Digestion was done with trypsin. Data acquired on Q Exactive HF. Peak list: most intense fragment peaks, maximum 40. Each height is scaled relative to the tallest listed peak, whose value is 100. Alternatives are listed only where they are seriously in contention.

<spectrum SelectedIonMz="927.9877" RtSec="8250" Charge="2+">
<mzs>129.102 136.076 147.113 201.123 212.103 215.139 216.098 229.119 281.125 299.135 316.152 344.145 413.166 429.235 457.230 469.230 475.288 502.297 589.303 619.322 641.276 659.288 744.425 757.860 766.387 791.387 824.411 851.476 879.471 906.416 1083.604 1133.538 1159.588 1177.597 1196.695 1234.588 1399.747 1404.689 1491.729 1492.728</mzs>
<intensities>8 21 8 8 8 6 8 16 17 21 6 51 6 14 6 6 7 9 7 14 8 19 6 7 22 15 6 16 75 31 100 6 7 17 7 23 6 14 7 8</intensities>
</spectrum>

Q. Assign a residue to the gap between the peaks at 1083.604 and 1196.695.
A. It works out to 113.091, which fits leucine or isoleucine (L/I) (residue mass 113.084).

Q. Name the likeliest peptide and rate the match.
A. IN[Deamidated]DLSDLPEIELNQIK 98%

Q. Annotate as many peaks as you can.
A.
129.102  y1-H2O
147.113  y1
201.123  a2
229.119  b2
316.152  a3
344.145  b3
429.235  a4
457.230  b4
469.230  internal-PEIE
502.297  y4
641.276  b6-H2O
659.288  b6
744.425  y6
1083.604  y9
1196.695  y10

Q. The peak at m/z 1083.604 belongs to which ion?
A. m/z 1083.604 is assigned as y9, that is, the last 9 residues (PEIELNQIK), charge 1+.

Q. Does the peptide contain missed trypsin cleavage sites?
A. None.

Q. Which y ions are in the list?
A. y1, y4, y6, y9 and y10.